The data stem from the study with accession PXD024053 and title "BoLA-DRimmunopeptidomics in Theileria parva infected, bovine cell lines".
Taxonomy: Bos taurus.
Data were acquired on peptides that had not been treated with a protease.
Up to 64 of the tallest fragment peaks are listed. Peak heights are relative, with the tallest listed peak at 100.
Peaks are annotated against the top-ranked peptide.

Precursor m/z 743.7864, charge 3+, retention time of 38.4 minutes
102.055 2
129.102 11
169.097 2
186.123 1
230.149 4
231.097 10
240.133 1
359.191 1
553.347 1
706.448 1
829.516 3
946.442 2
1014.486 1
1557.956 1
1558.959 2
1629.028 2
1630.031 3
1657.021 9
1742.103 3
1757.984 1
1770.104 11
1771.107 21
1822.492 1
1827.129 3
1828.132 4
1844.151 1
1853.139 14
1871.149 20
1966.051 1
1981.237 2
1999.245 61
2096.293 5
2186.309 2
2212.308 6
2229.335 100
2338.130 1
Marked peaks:
  231.10 y2
  359.19 y3
  1557.96 b13
  1657.02 b14
  1770.10 b15
  1871.15 b16
  1999.25 b17
  2096.29 b18
  553.35 b5-H2O
  1853.14 b16-H2O
  1981.24 b17-H2O
  1629.03 a14
  1742.10 a15
  2229.34 p
  230.15 int TK
  1558.96 b13 iso1
  1630.03 a14 iso1
  1771.11 b15 iso1
Top candidate: TRVTIRKSKNILFVITKPD
Match probability: 90%
Modifications: none
Formula: C101H177N29O27
Cleavages seen: 6 of 18
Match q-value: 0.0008
Protein: Nascent polypeptide-associated complex subunit alpha (NACA, Q5E9A1)
Organism: Bos taurus